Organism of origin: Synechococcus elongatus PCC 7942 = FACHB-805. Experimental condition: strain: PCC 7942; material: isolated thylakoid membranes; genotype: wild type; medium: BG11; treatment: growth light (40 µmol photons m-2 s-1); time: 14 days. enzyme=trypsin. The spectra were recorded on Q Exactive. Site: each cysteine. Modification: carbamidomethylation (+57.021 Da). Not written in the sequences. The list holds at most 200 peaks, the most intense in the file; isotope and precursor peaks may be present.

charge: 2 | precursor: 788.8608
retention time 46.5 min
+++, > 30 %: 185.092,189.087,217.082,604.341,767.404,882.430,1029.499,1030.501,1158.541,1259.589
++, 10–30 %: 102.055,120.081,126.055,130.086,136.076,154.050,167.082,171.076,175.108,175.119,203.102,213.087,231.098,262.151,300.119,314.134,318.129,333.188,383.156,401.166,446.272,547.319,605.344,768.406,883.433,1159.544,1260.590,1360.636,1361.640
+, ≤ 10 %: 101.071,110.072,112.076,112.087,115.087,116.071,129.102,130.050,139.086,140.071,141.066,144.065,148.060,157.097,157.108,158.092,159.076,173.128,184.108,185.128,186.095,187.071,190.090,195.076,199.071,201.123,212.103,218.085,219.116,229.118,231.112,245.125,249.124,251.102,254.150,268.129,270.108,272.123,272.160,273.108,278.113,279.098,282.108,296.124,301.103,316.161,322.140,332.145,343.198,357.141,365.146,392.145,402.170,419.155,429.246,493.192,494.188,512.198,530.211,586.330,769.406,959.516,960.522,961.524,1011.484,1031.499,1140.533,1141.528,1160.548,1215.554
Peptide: SETTEFDYGTLASR [0.99]
Modifications: none
Molecular formula: C67H101N17O27
Theoretical neutral mass: 1575.7053 Da
Precursor error: +1.1 ppm
Cleavages seen: 12 of 13
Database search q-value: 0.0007
Observed mass: 1575.707 Da
Fragment matches: y1+ = 175.119, y2+ = 262.151, y3+ = 333.188, y4+ = 446.272, y5+ = 547.319, y6+ = 604.341, y7+ = 767.404, y8+ = 882.430, y9+ = 1029.499, y10+ = 1158.541, y11+ = 1259.589, y12+ = 1360.636, b2+ = 217.082, b3+ = 318.129, y1-H2O+ = 157.108, y1-NH3+ = 158.092, y2-NH3+ = 245.125, y3-NH3+ = 316.161, y4-NH3+ = 429.246, y6-H2O+ = 586.330, y9-H2O+ = 1011.484, y10-H2O+ = 1140.533, b2-H2O+ = 199.071, b3-H2O+ = 300.119, b4-H2O+ = 401.166, b5-H2O+ = 530.211, a2+ = 189.087, internal GT-H2O = 141.066, internal GT = 159.076, internal TT-CO = 175.108, internal TT-H2O = 185.092, internal LA = 185.128, internal TT = 203.102, internal ET-H2O = 213.087, internal ET = 231.098, internal DY-CO = 251.102, internal GTL-H2O = 254.150, internal GTL = 272.160, internal DY = 279.098, internal ETT-H2O = 314.134, internal YGT = 322.140, internal ETT = 332.145, internal GTLA = 343.198, internal EFD = 392.145, internal TEFD = 493.192, immonium E = 102.055, immonium R-NH3 = 112.087, immonium F = 120.081, immonium Y = 136.076, internal TT-H2O isotope = 186.095, a2+ isotope = 190.090, b2+ isotope = 218.085, b4-H2O+ isotope = 402.170, y6+ isotope = 605.344, y7+ isotope = 768.406, y7+ 2nd isotope = 769.406, y8+ isotope = 883.433, y9+ isotope = 1030.501, y9+ 2nd isotope = 1031.499, y10-H2O+ isotope = 1141.528, y10+ isotope = 1159.544, y10+ 2nd isotope = 1160.548, y11+ isotope = 1260.590, y12+ isotope = 1361.640